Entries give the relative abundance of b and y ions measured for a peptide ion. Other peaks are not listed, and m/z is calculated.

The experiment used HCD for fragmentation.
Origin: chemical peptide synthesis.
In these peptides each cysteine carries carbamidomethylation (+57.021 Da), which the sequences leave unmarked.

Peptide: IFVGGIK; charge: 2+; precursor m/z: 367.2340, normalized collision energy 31
147.113 14 y1
237.158 1 y5++
260.197 4 y2
261.160 25 b2
310.692 2 y6++
317.218 5 y3
360.228 1 b3
374.240 30 y4
417.250 1 b4
473.308 100 y5
474.271 2 b5
587.355 1 b6
620.377 65 y6

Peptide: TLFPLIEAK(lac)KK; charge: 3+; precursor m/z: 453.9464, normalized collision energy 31
147.113 11 y1
215.139 45 b2
273.684 1 y4++
275.208 5 y2
362.207 2 b3
394.747 5 y6++
451.289 8 y7++
459.260 1 b4
475.324 7 y3
499.816 100 y8++
543.316 1 b9++
546.361 18 y4
572.344 1 b5
573.350 67 y9++
607.363 2 b10++
629.892 3 y10++
675.404 28 y5
788.488 30 y6
901.572 27 y7
998.624 8 y8
1145.693 1 y9

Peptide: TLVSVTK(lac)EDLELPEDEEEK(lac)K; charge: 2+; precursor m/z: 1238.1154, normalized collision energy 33
147.113 7 y1
347.229 25 y2
476.271 7 y3
605.314 13 y4
734.357 17 y5
849.384 8 y6
1075.479 100 y8
1188.563 24 y9
1317.606 18 y10

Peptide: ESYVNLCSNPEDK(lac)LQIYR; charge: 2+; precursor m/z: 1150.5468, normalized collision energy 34
175.119 100 y1
338.182 46 y2
380.145 35 b3
451.266 19 y3
579.325 27 y4
692.409 22 y5
892.525 33 y6
1007.552 17 y7
1233.647 90 y9
1347.690 28 y10
1434.722 30 y11